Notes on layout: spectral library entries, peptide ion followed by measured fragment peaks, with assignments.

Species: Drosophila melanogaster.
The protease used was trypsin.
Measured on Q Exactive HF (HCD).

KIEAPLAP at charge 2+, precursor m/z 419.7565
101.071 4
102.055 3 = E immonium
104.053 7
110.072 16
116.071 100 = y1+
120.081 49
129.066 2
129.102 21
130.086 8
133.032 4
136.076 12
141.102 3
143.118 8
147.113 10
149.023 4
150.058 13
155.118 7
157.134 9
159.092 4
166.086 17
169.097 2 = y2-H2O+
171.149 5
175.119 13
183.113 2
183.149 6
185.165 3
187.108 15 = y2+
187.144 4
197.127 3
197.165 3
200.139 6
209.103 9
211.144 6
214.191 3 = a2+
215.139 2
221.095 3
228.135 2
243.134 2
260.197 2
272.172 7
282.181 15 = y3-H2O+
285.228 3
288.203 4
333.193 2
353.219 5 = b3-H2O+
365.256 3
414.268 2 = a4+
416.298 2
442.266 12 = b4+
482.263 3
495.367 3
504.254 5
539.319 4 = b5+
555.227 5
589.347 8
616.377 3
617.340 7
624.408 4 = a6+
652.404 10 = b6+
660.384 7
669.404 4
688.376 4
695.447 4 = a7+
723.440 4 = b7+
Estimated probability: 95%

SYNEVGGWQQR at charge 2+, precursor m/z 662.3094
101.071 30 = Q immonium
110.097 11
120.081 16
129.102 30
136.076 34 = Y immonium
141.102 11
147.113 9
158.092 7 = y1-NH3+
159.092 8 = W immonium
166.086 10
169.097 20
173.129 15
175.119 26 = y1+
186.087 10
216.098 13
218.150 8
223.108 70 = a2+
226.082 15
230.077 71
233.092 23 = b2-H2O+
240.134 11
244.092 31
244.165 8
251.102 21 = b2+
303.178 8 = y2+
324.143 15
325.150 7 = int. NEV-H2O
343.161 22 = int. NEV
359.662 16
365.145 10 = b3+
368.174 9
403.208 8
404.214 9
423.691 24
432.201 10
456.293 34
483.298 8
483.792 13
487.720 14
494.187 11 = b4+
518.236 16
536.228 9
545.235 10
548.847 8
559.272 9
580.257 9
584.389 9
622.333 16
647.278 20
674.337 15 = y5+
685.436 37
690.321 8
718.316 35
731.358 100 = y6+
763.399 16
798.518 8
830.428 40 = y7+
834.440 9
846.374 25
855.542 69
959.470 18 = y8+
966.581 9
983.601 37
1073.514 19 = y9+
Estimated probability: 99%

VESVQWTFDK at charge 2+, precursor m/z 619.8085
101.071 17 = Q immonium
102.055 28 = E immonium
104.053 7
110.072 15
120.081 54 = F immonium
129.102 47 = y1-H2O+
130.065 8
130.086 15 = y1-NH3+
136.076 29
141.102 6
147.113 30 = y1+
151.087 10
157.097 8
157.134 16
158.092 6
159.077 11
159.092 22 = W immonium
159.113 23 = int. SV-CO
173.129 10
175.119 27
183.113 12
185.129 7
187.072 19
187.108 14 = int. SV
199.071 10 = int. ES-H2O
200.139 6 = int. VQ-CO
201.123 100 = a2+
204.135 10
217.081 11 = int. ES
219.149 13
221.128 7
227.066 7
228.134 17 = int. VQ
229.118 60 = b2+
243.110 15
251.083 7
262.140 21 = y2+
282.127 10
286.138 7
298.141 23 = b3-H2O+
303.176 14
315.171 15
316.148 14 = b3+
356.193 9
409.209 23 = y3+
452.226 13
510.256 34 = y4+
522.257 11
611.326 11
638.305 17
696.335 29 = y5+
706.341 13
747.388 9
785.453 8
805.911 7
806.399 12
807.368 19 = y6-NH3+
824.392 22 = y6+
876.432 16
923.464 7 = y7+
927.461 13
995.448 8
1010.495 40 = y8+
1139.539 10 = y9+
Estimated probability: 99%